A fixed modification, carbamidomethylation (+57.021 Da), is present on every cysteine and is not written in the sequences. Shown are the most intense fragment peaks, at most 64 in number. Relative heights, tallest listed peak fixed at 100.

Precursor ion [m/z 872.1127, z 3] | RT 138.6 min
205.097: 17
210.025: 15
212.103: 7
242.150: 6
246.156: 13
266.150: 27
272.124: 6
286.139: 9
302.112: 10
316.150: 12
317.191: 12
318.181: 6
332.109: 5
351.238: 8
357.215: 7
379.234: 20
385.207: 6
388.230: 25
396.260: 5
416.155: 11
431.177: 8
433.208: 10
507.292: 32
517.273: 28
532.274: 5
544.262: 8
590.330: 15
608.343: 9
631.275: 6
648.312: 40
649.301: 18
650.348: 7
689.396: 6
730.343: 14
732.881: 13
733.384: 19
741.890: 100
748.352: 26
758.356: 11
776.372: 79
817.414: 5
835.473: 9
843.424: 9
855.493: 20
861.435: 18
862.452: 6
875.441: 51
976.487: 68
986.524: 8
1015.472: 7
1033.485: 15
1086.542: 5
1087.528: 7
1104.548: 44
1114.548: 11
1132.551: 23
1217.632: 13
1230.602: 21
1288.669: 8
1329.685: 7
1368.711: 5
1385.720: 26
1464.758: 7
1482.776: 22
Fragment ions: 246.16 [y(2)+ +AR] | 317.19 [y(3)+ +A] | 388.23 [y(4)+ +A] | 517.27 [y(5)+ +E] | 648.31 [y(6)+ +M] | 776.37 [y(7)+ +Q] | 875.44 [y(8)+ +V] | 976.49 [y(9)+ +T] | 1104.55 [y(10)+ +Q] | 1217.63 [y(11)+ +L] | 1288.67 [y(12)+ +A] | 1385.72 [y(13)+ +P] | 1482.78 [y(14)+ +P] | 741.89 [y(14)++] | 205.10 [b(2)+ +GF] | 318.18 [b(3)+ +L] | 433.21 [b(4)+ +D] | 748.35 [b(7)+ +SEV] | 861.44 [b(8)+ +L] | 1033.49 [b(10)+ +GD] | 1132.55 [b(11)+ +V] | 316.15 [y(6)-NH3++] | 758.36 [y(7)-H2O+] | 1086.54 [y(10)-H2O+] | 1087.53 [y(10)-NH3+] | 544.26 [y(10)-NH3++] | 1464.76 [y(14)-H2O+] | 732.88 [y(14)-H2O++] | 733.38 [y(14)-NH3++] | 631.28 [b(6)-H2O+] | 730.34 [b(7)-H2O+] | 843.42 [b(8)-H2O+] | 1015.47 [b(10)-H2O+] | 1114.55 [b(11)-H2O+] | 242.15 [int(LQ)] | 266.15 [int(PPA)] | 272.12 [int(GDV)] | 286.14 [int(LGD)] | 332.11 [int(DSE)] | 379.23 [int(PPAL)] | 385.21 [int(VLGD)] | 431.18 [int(DSEV)] | 507.29 [int(PPALQ)] | 608.34 [int(PPALQT)]
Proposed peptides:
1. GFLDSEVLGDVPPALQTVQMEAAAR, 99%
Modified residues: none
Formula: C114H184N30O38S
Precursor error: +2.1 ppm
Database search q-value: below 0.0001
Protein match: Large ribosomal subunit protein uL4m (LtaPh_1112600, A0A640KBE3)
Location: 382-406
Order taken from the database: G1-F2, S5-V7, G9-D10, A24-R25

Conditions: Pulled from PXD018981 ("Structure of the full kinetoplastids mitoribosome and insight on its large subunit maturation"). The study covers Leishmania tarentolae and Trypanosoma cruzi cruzi. The digest was prepared with trypsin. Tandem mass spectra were obtained on Q Exactive.